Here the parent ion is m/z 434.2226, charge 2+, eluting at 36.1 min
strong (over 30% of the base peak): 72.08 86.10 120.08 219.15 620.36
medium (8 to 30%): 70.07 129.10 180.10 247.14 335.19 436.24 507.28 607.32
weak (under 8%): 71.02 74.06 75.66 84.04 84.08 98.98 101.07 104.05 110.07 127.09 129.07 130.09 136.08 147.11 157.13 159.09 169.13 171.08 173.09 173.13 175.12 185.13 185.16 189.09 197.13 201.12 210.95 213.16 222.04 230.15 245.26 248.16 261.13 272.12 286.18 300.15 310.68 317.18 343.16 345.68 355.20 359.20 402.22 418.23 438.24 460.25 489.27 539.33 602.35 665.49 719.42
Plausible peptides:
#1 LM[Oxidation]FTSPR, probability 98%
Modified residues: oxidation on M2
Matched intensity: 33%
Backbone bonds with an ion: 4 of 6
Protein: Golgin subfamily A member 4 (GOLGA4, Q13439)
Position in protein: 2220-2226
Protein's organism: Homo sapiens
Residues whose order the peaks leave open: L1-M2, S5-P6
Peak annotations:
* 175.12 = y(1)
* 359.20 = y(3)
* 460.25 = y(4)
* 607.32 = y(5)
* 261.13 = b(2)
* 197.13 = b(2)-CH4SO
* 402.22 = parent-CH4SO^2+
* 70.07 = Imm-P
* 74.06 = Imm-T
* 86.10 = Imm-L/I
* 104.05 = Imm-M
* 120.08 = Imm-F
Further peaks fit a co-eluting peptide: FVIATSTK [z=2] - y(1) 147.11, b(2) 247.14, y(2) 248.16, y(3) 335.19, y(4) 436.24, y(5) 507.28, y(6) 620.36, y(7) 719.42

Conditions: In terms of species, the sample is from Homo sapiens. The sample: strain: HEK293; material: cell lysate; extract: GFP-Trap affinity pull-down. Protein cleavage by trypsin. The measurements used Q Exactive HF-X as the mass spectrometer and HCD for fragmentation.